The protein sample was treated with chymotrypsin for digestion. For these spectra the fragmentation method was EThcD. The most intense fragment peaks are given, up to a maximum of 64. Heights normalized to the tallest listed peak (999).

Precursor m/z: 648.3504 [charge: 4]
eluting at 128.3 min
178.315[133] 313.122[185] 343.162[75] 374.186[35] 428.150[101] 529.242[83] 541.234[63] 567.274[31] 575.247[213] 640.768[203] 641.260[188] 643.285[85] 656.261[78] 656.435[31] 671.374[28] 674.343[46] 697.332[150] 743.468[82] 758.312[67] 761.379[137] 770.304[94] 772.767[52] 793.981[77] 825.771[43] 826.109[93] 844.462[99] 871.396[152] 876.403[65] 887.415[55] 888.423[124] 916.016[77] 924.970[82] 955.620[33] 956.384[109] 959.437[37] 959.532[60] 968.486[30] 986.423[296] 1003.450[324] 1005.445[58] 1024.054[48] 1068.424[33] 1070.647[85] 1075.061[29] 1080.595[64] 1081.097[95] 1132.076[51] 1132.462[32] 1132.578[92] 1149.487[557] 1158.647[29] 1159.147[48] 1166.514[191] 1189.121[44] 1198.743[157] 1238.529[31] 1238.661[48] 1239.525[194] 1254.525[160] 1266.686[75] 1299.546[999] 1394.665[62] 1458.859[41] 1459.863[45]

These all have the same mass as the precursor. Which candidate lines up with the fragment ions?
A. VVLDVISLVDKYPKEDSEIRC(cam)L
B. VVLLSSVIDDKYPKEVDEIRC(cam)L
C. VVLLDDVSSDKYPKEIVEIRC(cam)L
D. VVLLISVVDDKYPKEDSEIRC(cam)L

Option A. Matched b, y, c and z ions by option: 25 for A, 11 for B, 10 for C and 21 for D.

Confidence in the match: very strong
Assignments: 674.343 z5, 761.379 z6, 876.403 z7, 1005.445 z8, 567.274 z9(2+), 697.332 z11(2+), 924.970 z15(2+), 968.486 z16(2+), 1132.076 z19(2+), 825.771 z21(3+), 656.435 c6, 743.468 c7, 955.620 c9, 1070.647 c10, 1198.743 c11, 1458.859 c13, 793.981 c14(2+), 916.016 c16(2+), 959.532 c17(2+), 1024.054 c18(2+), 1080.595 c19(2+), 1158.647 c20(2+), 772.767 c20(3+), 1238.661 c21(2+), 826.109 c21(3+), 1003.450 y8-H2O, 1394.665 z11+H, 1081.097 c19(2+) M+1, 1132.578 z19(2+) M+1, 1159.147 c20(2+) M+1, 1459.863 c13 M+1